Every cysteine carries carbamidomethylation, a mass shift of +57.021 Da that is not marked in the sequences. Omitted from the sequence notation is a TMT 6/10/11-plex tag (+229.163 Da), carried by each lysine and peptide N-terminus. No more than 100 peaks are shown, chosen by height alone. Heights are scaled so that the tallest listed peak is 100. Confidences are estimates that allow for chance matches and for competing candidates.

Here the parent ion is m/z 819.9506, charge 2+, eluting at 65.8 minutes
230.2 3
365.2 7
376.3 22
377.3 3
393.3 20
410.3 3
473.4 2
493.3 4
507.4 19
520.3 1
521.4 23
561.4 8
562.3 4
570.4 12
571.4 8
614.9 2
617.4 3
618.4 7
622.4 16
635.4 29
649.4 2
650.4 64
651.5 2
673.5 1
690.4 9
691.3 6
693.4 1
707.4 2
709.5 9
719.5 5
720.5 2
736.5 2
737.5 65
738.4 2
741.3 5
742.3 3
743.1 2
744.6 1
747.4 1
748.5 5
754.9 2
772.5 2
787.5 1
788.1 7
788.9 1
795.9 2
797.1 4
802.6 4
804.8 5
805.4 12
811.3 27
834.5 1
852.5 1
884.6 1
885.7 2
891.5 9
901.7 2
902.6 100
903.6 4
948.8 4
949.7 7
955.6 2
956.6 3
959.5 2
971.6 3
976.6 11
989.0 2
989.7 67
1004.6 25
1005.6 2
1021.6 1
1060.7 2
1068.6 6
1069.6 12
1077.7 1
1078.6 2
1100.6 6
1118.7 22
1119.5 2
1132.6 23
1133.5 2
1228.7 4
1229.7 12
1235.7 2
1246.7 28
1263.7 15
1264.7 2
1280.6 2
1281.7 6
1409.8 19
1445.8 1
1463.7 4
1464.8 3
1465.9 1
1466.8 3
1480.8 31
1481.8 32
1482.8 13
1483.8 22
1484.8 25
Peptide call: YQESPGIQMK
Conf.: confident, 99%
Lower-ranked matches: none in contention
Modifications: only the fixed ones; Precursor mass error: +0.8 ppm; Explained intensity: 68%; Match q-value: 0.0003; Species: Homo sapiens; Neutral mass: 1637.887 Da; Order not shown by the fragments: none
Peak labels:
ion	m/z
a(1)	365.2
y(1)	376.3
y(1) isotope	377.3
b(1)	393.3
a(2)	493.3
y(2)	507.4
b(2)	521.4
y(3)-H2O	617.4
y(3)-NH3	618.4
a(3)	622.4
y(3)	635.4
b(3)	650.4
b(3) isotope	651.5
a(4)	709.5
b(4)-H2O	719.5
b(4)	737.5
b(4) isotope	738.4
y(4)	748.5
y(5)	805.4
precursor-H2O++	811.3
b(5)	834.5
b(6)	891.5
y(6)	902.6
y(6) isotope	903.6
y(7)-H2O	971.6
a(7)	976.6
y(7)	989.7
b(7)	1004.6
b(7) isotope	1005.6
y(8)-H2O	1100.6
y(8)	1118.7
y(8) isotope	1119.5
b(8)	1132.6
b(8) isotope	1133.5
y(9)-H2O	1228.7
y(9)-NH3	1229.7
y(9)	1246.7
b(9)	1263.7
b(9) isotope	1264.7

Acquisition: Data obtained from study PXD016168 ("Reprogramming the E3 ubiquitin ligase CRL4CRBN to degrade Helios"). The sample material stems from Homo sapiens. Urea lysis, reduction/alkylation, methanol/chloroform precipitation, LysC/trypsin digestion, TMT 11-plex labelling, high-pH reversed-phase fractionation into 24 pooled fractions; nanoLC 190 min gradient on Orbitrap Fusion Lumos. Conditions of this sample: run type: fraction series; strain: Jurkat; material: cells; health: T-cell acute lymphoblastic leukemia cell line; time: 4 hours; tmt channels: vehicle (DMSO) x3, ALV1 1 µM, ALV2 1 µM; fraction: 22. Proteins were digested with trypsin. Instrument: Orbitrap Fusion Lumos, CID. Low-resolution MS/MS; allow 0.5 m/z on fragment masses.